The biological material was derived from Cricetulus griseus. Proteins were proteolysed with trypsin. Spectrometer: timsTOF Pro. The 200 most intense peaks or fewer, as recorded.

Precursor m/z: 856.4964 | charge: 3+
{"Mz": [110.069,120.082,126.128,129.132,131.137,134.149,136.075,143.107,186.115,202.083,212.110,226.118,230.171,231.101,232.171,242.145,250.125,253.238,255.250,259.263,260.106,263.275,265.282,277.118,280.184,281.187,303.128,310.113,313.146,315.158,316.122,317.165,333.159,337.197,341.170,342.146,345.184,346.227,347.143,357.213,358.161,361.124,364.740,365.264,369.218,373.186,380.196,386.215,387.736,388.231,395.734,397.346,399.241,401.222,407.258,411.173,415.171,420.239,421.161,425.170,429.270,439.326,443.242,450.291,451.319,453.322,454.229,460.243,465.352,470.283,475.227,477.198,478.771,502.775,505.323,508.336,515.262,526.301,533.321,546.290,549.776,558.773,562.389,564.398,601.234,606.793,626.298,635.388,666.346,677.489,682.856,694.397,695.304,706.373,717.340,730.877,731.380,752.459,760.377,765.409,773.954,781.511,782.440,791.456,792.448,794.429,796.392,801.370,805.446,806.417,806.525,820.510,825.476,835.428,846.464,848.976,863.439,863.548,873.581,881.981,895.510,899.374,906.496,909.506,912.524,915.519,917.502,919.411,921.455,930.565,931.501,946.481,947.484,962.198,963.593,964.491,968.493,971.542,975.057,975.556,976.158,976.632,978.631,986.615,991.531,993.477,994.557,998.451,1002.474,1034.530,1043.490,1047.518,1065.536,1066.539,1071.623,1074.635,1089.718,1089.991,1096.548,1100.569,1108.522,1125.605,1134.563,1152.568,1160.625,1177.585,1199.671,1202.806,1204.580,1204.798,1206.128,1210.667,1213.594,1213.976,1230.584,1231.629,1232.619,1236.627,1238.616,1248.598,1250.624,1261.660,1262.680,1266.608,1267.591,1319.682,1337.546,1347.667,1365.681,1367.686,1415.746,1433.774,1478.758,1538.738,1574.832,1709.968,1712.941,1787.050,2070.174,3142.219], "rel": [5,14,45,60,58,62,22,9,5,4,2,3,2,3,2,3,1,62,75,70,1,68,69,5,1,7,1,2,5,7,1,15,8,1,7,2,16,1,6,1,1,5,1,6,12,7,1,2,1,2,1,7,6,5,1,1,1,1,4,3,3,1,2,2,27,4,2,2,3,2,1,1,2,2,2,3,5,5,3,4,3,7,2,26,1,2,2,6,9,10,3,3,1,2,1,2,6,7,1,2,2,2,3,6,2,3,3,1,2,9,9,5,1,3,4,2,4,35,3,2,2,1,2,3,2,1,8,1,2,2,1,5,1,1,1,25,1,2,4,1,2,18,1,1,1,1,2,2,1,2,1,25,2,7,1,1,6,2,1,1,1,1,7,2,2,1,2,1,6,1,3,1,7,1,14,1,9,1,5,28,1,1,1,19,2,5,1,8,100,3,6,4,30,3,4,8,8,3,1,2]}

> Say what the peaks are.
1365.681 b11, 134.149 reporter, 129.132 reporter, 131.137 reporter, 126.128 reporter, 863.548 y5, 1478.758 b12, 1248.598 b10-H2O, 451.319 y1, 564.398 y2, 1047.518 b8-H2O, 964.491 b7, 1266.608 b10, 976.632 y6, 677.489 y3, 806.525 y4, 806.417 b5, 1347.667 b11-H2O, 1134.563 b9-H2O, 1089.718 y7, 946.481 b7-H2O, 1238.616 a10, 1574.832 b13-NH3, 863.439 b6, 533.321 b2, 1152.568 b9, 1065.536 b8, 505.323 a2, 1074.635 y18 2+, 439.326 int. VLII, 1202.806 y8, 420.239 b1, 947.484 b7-H2O iso1, 303.128 int. TSN

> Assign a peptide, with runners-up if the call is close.
#1 (tmtpro)-DITGDGTTSNVLIIGELLK(tmtpro) (confidence 0.99)

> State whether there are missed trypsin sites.
None present.

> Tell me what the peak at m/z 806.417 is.
At m/z 806.417: b5, corresponding to the first 5 residues (DITGD), charge 1+.

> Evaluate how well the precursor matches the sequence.
The m/z should be 856.4978 in theory, so the error is -1.6 ppm.